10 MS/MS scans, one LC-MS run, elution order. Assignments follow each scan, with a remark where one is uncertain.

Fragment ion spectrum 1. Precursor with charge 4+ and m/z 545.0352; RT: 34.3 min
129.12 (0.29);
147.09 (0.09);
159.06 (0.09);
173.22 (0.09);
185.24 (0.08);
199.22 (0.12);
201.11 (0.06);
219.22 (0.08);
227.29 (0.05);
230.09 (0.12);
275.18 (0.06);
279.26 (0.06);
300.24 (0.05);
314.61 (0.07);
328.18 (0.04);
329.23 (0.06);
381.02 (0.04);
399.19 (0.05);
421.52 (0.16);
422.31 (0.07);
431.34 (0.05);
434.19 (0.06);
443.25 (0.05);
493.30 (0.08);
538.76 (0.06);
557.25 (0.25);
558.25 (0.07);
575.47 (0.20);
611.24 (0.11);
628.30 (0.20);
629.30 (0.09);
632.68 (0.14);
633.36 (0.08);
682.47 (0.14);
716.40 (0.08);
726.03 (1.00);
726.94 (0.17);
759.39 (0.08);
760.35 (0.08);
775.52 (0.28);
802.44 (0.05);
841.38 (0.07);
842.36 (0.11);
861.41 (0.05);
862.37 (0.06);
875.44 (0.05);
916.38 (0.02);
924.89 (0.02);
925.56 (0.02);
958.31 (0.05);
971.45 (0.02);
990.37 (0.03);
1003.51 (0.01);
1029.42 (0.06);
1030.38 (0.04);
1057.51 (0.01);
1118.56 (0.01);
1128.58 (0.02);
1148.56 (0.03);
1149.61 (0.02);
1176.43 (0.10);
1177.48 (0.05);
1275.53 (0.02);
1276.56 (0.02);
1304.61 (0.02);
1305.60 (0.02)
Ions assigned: y1 at 147.09, y2 at 275.18, y4 at 493.30, y9 at 1149.61, y9^2 at 575.47, y10^2 at 632.68, y11^2 at 682.47, y12^2 at 726.03, y13^2 at 775.52, y16^2 at 924.89, b2 at 230.09, b3 at 329.23, b4 at 443.25, b5 at 557.25, b6 at 628.30, y1-18 at 129.12, b6-17 at 611.24, b5 isotope at 558.25, b6 isotope at 629.30
Peptide candidates:
1. TQVNNAVSVDEK[+42.0106]DIEAFKK, 0.75

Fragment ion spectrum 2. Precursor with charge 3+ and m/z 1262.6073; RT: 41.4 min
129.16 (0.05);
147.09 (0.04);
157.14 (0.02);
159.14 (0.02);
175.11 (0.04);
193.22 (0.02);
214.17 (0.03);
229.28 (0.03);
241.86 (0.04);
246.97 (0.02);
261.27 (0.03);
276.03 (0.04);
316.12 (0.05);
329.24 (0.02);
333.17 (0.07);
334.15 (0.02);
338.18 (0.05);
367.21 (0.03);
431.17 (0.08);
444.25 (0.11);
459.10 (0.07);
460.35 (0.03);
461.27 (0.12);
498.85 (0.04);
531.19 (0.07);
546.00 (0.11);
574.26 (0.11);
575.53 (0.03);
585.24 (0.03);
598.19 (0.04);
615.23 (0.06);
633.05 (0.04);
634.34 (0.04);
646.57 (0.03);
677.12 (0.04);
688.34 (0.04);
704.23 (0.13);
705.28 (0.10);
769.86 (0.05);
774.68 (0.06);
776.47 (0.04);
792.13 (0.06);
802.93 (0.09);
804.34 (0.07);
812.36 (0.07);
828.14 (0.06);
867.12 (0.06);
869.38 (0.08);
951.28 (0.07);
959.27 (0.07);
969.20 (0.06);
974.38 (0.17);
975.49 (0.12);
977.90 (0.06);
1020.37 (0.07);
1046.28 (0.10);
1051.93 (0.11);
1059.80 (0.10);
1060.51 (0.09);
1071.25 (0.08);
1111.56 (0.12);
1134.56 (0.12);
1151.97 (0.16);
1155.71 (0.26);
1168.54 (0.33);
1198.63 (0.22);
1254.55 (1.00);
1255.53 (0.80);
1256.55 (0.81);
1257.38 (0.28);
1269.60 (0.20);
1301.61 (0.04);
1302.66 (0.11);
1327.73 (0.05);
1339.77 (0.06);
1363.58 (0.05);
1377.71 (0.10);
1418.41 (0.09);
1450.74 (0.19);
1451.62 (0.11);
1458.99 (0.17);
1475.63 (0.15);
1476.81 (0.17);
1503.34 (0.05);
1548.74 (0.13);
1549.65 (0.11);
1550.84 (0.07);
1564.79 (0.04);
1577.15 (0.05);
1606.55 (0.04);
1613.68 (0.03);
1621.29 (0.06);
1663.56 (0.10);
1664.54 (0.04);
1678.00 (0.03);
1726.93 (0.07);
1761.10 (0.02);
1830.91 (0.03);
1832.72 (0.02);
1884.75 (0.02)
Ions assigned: y1 at 147.09, y2 at 333.17, y3 at 461.27, y4 at 574.26, y8 at 1020.37, y12 at 1363.58, y13 at 1450.74, y17^2 at 951.28, y20^2 at 1134.56, y23^2 at 1301.61, y26^2 at 1458.99, y28^3 at 1051.93, b4 at 459.10, b5 at 546.00, b6 at 633.05, b8 at 869.38, b17 at 1884.75, b20^2 at 1111.56, b21^2 at 1168.54, b30^3 at 1071.25, b32^2 at 1726.93, b32^3 at 1151.97, y1-18 at 129.16, y2-17 at 316.12, y3-17 at 444.25, b6-18 at 615.23, a4 at 431.17, precursor-18^3 at 1256.55, imm W at 159.14, y13 isotope at 1451.62
Peptide candidates:
1. YSAHSSHVTNVSFTHNDSHLISTGGKDMSIIQWK via the M+1 peak, 0.75

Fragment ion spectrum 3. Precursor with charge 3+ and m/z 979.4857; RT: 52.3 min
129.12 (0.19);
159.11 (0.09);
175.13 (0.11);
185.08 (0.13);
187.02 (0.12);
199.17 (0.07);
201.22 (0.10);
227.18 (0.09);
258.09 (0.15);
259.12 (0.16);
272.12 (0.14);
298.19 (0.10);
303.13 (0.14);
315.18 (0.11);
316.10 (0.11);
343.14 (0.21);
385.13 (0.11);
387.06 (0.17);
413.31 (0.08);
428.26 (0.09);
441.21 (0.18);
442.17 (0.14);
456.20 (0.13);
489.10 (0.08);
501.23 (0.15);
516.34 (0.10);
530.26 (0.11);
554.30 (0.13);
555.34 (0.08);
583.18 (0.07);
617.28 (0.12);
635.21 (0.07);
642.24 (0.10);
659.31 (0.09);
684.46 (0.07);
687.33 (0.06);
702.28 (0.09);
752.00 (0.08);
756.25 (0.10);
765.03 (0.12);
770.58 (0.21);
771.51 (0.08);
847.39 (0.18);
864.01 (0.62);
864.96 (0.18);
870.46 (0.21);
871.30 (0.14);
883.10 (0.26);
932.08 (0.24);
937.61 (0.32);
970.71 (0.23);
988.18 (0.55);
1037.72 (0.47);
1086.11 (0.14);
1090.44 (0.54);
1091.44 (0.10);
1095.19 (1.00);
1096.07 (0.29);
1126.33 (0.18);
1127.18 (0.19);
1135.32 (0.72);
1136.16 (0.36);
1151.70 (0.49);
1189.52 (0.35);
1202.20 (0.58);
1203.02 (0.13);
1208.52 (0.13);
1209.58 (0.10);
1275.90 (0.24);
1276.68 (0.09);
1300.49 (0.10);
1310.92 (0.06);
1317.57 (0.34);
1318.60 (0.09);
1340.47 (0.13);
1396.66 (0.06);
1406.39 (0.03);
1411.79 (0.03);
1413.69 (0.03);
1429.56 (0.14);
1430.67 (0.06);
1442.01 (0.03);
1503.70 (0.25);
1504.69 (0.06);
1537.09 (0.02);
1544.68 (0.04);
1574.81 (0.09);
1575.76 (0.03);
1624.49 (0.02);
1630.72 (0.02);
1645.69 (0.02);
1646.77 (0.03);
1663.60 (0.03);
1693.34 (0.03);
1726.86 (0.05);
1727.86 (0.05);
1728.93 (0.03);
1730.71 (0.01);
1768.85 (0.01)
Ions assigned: y5 at 516.34, y11 at 1208.52, y15 at 1726.86, y15^2 at 864.01, y16^2 at 937.61, y17^2 at 988.18, y17^3 at 659.31, y18^2 at 1037.72, y19^2 at 1095.19, y20^2 at 1151.70, y21^2 at 1202.20, y22^2 at 1275.90, y23^2 at 1340.47, b2 at 129.12, b3 at 258.09, b4 at 387.06, b6 at 635.21, b19^2 at 1090.44, y4-18 at 441.21, y19-18^2 at 1086.11, b6-18 at 617.28, y13^3 or y9^2 at 501.23, y11 isotope at 1209.58, y15 isotope at 1727.86
Peptide candidates:
1. AGEEFTIDVTFPEEYHAENLKGKAAK[+42.0106], 0.90
Monoisotopic mass: 2935.4240 Da

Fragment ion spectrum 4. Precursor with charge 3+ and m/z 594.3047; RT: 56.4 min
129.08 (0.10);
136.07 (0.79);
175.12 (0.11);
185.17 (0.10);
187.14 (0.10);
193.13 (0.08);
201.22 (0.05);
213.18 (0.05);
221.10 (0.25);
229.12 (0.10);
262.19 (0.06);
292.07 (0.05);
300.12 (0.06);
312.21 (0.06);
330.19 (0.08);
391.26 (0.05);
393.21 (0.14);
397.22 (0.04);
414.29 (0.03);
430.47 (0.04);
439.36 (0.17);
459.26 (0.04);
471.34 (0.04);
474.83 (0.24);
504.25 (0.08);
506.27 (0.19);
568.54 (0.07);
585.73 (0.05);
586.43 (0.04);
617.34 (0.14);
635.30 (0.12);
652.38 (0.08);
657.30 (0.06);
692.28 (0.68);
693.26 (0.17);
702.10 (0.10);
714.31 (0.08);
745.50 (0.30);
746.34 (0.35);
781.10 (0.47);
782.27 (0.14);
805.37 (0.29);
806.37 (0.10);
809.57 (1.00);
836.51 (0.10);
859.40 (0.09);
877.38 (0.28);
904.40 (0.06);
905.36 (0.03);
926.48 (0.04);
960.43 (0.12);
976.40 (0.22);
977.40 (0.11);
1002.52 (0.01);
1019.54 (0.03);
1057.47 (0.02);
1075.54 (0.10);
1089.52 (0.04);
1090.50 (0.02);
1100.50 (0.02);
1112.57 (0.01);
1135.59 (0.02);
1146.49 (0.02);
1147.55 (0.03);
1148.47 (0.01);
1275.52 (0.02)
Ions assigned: nothing assigned
Peptide candidates: no confident match

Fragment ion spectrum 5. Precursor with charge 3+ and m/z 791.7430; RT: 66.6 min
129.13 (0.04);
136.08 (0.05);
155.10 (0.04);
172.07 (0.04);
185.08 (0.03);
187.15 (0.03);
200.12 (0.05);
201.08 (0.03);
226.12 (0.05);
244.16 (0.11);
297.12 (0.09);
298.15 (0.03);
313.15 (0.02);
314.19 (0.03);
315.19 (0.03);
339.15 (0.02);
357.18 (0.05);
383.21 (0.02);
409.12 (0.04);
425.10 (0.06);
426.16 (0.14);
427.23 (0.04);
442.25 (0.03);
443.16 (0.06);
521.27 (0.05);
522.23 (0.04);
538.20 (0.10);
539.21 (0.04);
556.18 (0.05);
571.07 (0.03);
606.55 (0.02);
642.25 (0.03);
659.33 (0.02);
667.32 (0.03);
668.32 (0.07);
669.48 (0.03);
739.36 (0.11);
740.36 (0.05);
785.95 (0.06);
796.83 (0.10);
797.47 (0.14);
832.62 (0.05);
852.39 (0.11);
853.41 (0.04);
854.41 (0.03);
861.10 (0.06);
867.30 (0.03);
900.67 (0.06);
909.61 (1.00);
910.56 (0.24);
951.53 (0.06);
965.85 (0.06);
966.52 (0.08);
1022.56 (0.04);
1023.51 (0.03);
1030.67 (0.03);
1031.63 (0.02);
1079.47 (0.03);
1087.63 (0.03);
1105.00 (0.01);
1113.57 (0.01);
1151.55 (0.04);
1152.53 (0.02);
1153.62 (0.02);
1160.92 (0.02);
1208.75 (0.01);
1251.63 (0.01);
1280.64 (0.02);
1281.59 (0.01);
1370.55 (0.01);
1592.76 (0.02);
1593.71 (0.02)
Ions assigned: y4 at 521.27, y5 at 668.32, y6 at 739.36, y7 at 852.39, y8 at 951.53, y9 at 1022.56, y10 at 1151.55, y11 at 1280.64, y14 at 1592.76, y14^2 at 796.83, y15^2 at 832.62, y16^2 at 861.10, y17^2 at 909.61, y19^2 at 1030.67, y20^2 at 1087.63, b2 at 200.12, b3 at 314.19, b4 at 443.16, b5 at 556.18, y1-18 at 129.13, b3-17 at 297.12, b4-18 at 425.10, b4-17 at 426.16, b13-18^2 at 667.32, a2 at 172.07, b5-18 or b11-18^2 at 538.20, b4-17 isotope at 427.23, y5 isotope at 669.48, y6 isotope at 740.36, y9 isotope at 1023.51, y10 isotope at 1152.53, y11 isotope at 1281.59, y14 isotope at 1593.71
Peptide candidates:
1. QANELPGAPSQEEAVIAFGK[+42.0106]FK, 0.70

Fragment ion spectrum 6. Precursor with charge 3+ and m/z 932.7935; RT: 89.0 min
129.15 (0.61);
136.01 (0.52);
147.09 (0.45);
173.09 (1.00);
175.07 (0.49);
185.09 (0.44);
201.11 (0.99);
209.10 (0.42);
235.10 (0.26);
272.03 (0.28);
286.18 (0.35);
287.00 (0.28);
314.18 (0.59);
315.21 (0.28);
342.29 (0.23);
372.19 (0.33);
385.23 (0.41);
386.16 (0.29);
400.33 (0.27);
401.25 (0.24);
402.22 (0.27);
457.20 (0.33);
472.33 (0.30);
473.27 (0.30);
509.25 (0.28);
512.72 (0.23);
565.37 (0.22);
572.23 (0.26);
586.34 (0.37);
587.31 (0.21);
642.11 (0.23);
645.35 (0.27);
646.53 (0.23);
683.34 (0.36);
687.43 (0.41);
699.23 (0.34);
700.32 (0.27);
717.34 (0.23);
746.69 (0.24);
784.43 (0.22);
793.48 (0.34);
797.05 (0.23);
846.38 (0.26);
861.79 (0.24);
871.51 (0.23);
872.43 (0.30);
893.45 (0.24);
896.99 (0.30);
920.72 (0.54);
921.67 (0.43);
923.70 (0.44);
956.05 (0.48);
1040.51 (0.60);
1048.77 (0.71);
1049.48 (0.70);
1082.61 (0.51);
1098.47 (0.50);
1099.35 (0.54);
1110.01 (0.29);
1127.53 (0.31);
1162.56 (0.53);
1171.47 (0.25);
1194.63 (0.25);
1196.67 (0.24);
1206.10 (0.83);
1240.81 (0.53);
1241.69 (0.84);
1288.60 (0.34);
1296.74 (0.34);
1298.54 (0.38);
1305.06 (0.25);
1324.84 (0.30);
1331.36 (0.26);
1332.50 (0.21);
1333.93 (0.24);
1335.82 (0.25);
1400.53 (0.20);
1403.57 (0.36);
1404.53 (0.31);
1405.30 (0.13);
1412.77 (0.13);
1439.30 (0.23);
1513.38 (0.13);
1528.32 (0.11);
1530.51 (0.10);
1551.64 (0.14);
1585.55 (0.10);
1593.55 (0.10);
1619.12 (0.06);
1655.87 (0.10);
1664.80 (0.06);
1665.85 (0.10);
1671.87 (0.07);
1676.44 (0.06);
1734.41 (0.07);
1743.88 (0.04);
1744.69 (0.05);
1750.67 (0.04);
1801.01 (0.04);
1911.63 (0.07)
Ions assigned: y1 at 175.07, y3 at 402.22, y4 at 473.27, y6 at 687.43, y8 at 871.51, y12 at 1288.60, y13 at 1403.57, y15 at 1664.80, y17^2 at 956.05, y18^2 at 1048.77, y19^2 at 1098.47, y21^2 at 1206.10, y22^2 at 1241.69, y23^2 at 1298.54, b2 at 201.11, b3 at 314.18, b4 at 385.23, b5 at 472.33, b15-18^2 at 846.38, b16-18^2 at 896.99, a2 at 173.09, a3 at 286.18, y5 or a6 at 572.23, y13 isotope at 1404.53
Peptide candidates:
1. SLIASQVWDMNFDSDTNAIDVAVKR via the M+1 peak, 0.90
Monoisotopic mass: 2794.3596 Da

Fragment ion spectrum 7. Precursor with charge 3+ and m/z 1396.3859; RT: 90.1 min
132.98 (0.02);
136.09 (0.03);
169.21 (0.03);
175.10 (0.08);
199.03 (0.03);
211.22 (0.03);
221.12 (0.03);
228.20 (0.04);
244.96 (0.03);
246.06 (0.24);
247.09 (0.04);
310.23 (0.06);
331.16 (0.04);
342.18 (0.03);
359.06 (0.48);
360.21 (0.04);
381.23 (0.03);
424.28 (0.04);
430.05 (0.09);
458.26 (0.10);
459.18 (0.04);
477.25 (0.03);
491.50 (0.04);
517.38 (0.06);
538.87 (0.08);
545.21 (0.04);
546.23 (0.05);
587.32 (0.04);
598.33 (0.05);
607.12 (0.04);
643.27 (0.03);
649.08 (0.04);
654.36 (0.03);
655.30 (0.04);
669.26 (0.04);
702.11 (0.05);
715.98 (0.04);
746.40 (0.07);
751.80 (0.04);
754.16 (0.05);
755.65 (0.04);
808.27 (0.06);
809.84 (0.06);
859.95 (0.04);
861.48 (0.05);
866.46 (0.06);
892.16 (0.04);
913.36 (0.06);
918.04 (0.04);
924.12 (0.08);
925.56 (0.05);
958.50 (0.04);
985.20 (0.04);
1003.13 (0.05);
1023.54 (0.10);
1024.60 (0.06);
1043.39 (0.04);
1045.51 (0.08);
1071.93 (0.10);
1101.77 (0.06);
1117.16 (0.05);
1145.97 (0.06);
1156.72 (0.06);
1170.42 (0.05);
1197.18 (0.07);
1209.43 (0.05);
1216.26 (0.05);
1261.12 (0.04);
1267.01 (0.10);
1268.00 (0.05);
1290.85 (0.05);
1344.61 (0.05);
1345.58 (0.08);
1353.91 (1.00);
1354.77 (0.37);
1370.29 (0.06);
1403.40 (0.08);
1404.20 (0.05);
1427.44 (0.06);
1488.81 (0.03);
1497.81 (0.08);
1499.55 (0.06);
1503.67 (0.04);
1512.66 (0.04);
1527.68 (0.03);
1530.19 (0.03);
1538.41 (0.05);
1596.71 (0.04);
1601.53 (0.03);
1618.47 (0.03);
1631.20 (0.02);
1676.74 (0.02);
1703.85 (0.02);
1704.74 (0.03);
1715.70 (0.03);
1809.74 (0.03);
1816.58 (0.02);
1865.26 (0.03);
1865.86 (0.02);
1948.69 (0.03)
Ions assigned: y1 at 175.10, y2 at 246.06, y4 at 430.05, y5 at 517.38, y7 at 746.40, y8 at 861.48, y22^2 at 1156.72, y26^2 at 1353.91, y27^2 at 1403.40, y35^2 at 1816.58, b6 at 669.26, y26-17^2 at 1345.58, b3-18 at 342.18
Peptide candidates:
1. MN[+0.9840]IVPIVNTNDAVVPPAEPNSDLQGVNVISVKDNDSLAAR, 0.65
2. MNIVPIVNTNDAVVPPAEPNSDLQGVNVISVKDNDSLAAR via the M+1 peak, 0.10

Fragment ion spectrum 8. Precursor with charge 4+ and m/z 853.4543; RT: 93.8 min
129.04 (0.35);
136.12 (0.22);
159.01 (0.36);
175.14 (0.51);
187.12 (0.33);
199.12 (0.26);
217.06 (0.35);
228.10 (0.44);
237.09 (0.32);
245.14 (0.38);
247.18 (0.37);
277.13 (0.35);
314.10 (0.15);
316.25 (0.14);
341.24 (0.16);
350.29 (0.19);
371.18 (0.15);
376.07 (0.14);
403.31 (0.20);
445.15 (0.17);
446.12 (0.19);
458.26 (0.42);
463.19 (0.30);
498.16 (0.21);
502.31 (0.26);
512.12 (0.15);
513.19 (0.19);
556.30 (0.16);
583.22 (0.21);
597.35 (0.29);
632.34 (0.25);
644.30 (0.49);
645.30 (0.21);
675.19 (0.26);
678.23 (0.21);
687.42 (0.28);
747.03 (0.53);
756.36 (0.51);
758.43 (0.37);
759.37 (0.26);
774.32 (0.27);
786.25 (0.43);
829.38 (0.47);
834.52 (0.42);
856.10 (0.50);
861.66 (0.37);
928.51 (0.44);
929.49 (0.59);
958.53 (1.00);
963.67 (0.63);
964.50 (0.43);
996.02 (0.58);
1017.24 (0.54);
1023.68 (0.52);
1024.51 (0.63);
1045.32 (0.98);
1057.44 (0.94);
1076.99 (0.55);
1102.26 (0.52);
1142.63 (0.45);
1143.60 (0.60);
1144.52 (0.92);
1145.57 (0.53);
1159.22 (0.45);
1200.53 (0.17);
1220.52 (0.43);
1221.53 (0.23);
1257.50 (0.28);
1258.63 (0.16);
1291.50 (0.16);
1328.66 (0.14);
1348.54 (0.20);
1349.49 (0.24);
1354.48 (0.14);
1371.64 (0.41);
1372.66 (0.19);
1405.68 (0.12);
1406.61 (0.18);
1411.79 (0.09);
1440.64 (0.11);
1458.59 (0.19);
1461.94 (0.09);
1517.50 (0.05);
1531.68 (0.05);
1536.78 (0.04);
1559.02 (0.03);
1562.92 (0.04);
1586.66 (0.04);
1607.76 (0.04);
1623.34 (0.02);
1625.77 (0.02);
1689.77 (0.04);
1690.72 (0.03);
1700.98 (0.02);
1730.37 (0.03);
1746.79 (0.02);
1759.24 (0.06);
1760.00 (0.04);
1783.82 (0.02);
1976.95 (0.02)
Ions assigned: y1 at 175.14, y4 at 458.26, y5 at 644.30, y7 at 829.38, y8 at 958.53, y9 at 1057.44, y10 at 1144.52, y11 at 1257.50, y12 at 1371.64, b2 at 237.09, b3 at 350.29, b4 at 463.19, b9 at 1024.51, b9^2 at 513.19, b13^2 at 747.03, b15^2 at 856.10, b17^2 at 963.67, b19^2 at 1076.99, b20^3 at 756.36, b23^2 at 1291.50, b24^2 at 1348.54, b4-18 at 445.15, b5-18 at 502.31, imm W at 159.01, y5 isotope at 645.30, y10 isotope at 1145.57, y11 isotope at 1258.63, y12 isotope at 1372.66
Peptide candidates:
1. HVILGTQQFKPNEFASQINLSVENAWGILR via the M+1 peak, 0.70
2. HVILGTQQFKPNEFASQIN[+0.9840]LSVENAWGILR, 0.15

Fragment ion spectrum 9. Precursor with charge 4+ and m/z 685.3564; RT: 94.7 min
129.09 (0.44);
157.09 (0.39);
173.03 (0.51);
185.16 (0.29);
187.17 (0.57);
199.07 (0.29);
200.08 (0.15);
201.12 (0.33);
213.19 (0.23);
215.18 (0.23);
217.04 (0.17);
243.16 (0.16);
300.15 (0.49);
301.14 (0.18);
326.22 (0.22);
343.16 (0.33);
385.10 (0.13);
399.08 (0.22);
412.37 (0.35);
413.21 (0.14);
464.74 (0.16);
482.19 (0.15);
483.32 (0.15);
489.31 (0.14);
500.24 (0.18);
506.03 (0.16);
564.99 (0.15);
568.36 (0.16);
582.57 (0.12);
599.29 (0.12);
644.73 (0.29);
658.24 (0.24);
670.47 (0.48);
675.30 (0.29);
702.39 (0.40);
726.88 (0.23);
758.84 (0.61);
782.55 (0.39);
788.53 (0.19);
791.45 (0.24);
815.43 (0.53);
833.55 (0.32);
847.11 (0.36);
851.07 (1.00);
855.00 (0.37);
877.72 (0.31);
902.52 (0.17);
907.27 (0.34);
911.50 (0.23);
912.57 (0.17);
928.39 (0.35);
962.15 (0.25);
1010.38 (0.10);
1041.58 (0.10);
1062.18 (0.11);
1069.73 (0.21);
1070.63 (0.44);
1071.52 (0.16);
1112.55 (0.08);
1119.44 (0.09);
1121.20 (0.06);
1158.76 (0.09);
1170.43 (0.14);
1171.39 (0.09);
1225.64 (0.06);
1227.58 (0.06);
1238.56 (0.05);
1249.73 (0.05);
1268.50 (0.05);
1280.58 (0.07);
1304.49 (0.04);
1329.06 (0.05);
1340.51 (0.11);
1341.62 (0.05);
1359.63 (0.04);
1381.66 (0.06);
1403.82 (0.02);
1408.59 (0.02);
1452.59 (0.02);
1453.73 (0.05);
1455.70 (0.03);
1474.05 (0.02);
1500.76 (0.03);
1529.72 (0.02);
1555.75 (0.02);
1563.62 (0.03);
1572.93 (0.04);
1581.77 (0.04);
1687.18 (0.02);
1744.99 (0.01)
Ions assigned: y3 at 343.16, y5 at 568.36, y11^2 at 670.47, y12 at 1452.59, y12^2 at 726.88, y14^2 at 855.00, y15^2 at 911.50, y16^2 at 962.15, y19^2 at 1119.44, y20^2 at 1170.43, y23^2 at 1340.51, b2 at 187.17, b3 at 300.15, b4 at 399.08, b5 at 500.24, b6 at 599.29, b8 at 815.43, b16^2 at 877.72, y1-18 at 129.09, y3-17 at 326.22, y15-18^2 at 902.52, b5-18 at 482.19, b12-17 at 1268.50, b13-17 at 1381.66
Peptide candidates:
1. GELVTVSETLQQILENHDYPQPVK via the M+1 peak, 0.80
2. GELVTVSETLQQILEN[+0.9840]HDYPQPVK, 0.05

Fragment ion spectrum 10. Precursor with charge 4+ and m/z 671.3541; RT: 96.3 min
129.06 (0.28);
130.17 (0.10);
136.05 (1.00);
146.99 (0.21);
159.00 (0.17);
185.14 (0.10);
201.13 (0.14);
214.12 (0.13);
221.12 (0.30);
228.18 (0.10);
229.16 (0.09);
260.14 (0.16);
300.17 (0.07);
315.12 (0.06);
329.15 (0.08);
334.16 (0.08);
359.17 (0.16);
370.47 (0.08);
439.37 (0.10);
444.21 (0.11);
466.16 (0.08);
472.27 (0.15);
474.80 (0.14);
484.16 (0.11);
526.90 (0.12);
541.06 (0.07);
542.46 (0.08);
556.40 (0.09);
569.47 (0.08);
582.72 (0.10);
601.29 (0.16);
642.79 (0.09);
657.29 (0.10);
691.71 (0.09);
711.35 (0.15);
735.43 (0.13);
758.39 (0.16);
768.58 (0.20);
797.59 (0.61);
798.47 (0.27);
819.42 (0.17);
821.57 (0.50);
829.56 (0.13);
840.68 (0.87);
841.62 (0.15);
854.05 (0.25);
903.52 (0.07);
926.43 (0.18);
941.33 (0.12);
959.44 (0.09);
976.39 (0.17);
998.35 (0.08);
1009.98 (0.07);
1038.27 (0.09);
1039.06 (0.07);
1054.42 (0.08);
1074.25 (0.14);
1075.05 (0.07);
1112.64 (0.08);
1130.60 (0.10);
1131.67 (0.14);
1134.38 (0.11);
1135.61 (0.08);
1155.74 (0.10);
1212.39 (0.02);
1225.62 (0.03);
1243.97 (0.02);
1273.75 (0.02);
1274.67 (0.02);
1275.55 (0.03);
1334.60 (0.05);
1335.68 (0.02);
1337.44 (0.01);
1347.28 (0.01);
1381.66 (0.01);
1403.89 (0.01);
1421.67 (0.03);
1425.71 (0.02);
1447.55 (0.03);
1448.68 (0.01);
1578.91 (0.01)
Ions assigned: y1 at 146.99, y2 at 260.14, y4 at 444.21, y7 at 819.42, y12 at 1421.67, y12^2 at 711.35, y12^3 at 474.80, y14^2 at 797.59, y15^2 at 854.05, y16^2 at 903.52, y22^3 at 821.57, y23^3 at 840.68, b2 at 221.12, b8^2 at 439.37, b9 at 976.39, b21^2 at 1155.74, b22^2 at 1212.39, y1-18 at 129.06, b9-17 at 959.44, imm Y at 136.05
Peptide candidates:
1. YGASVRQDVLGDLMSRN[+0.9840]FIDAIIK, 0.90
Monoisotopic mass: 2681.3847 Da

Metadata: The digesting enzyme was trypsin. Instrument: Orbitrap Fusion, HCD. Expect fragment mass errors of up to 0.5 m/z.